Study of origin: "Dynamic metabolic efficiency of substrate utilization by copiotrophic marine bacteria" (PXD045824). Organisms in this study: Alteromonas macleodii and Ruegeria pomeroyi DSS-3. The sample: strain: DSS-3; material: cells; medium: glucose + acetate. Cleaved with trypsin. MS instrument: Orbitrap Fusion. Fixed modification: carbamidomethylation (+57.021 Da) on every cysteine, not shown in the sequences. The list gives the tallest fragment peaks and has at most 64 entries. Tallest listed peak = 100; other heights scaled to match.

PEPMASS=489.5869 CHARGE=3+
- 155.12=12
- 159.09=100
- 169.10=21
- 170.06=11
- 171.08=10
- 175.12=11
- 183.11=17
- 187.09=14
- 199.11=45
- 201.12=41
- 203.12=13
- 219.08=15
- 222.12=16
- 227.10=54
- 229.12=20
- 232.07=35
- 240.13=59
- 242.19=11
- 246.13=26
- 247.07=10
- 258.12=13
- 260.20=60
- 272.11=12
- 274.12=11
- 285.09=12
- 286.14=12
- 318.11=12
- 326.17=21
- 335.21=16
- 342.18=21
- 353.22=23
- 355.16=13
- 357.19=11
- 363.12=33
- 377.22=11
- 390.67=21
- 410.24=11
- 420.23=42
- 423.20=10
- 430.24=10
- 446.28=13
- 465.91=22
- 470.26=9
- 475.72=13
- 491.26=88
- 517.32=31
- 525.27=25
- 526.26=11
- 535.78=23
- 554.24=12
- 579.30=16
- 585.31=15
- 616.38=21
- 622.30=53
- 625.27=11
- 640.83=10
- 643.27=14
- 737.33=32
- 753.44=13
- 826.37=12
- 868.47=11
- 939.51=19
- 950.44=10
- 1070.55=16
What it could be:
1) APEVMADHVAWLK (prob. 99%)
Mods: none
Elemental formula: C67H103N17O18S
Precursor error: +0.1 ppm
Matched intensity: 35%
Bonds covered: 11 of 12
From protein: YCII-related domain-containing protein (SPO1901, Q5LS68)
Organism: Ruegeria pomeroyi
Precursor neutral mass: 1465.739 Da
Order taken from the database: L12-K13
Peak labels: W immonium at 159.09, b2 at 169.10, y2-H2O at 242.19, y2 at 260.20, int. MAD at 318.11, int. PEV at 326.17, int. VAW at 357.19, y6²⁺ at 377.22, int. ADHV at 423.20, y3 at 446.28, y12³⁺ at 465.91, y8²⁺ at 470.26, b9²⁺ at 475.72, y4 at 517.32, y9²⁺ at 535.78, y10²⁺ at 585.31, y5 at 616.38, y11-H2O²⁺ at 640.83, int. PEVMAD at 643.27, y6 at 753.44, y7 at 868.47, y8 at 939.51, b9 at 950.44, y9 at 1070.55
Looks chimeric with: EKIGDWDMACIK/3 at m/z 489.23, with y3 at 420.23, y4 at 491.26, y5 at 622.30, y6 at 737.33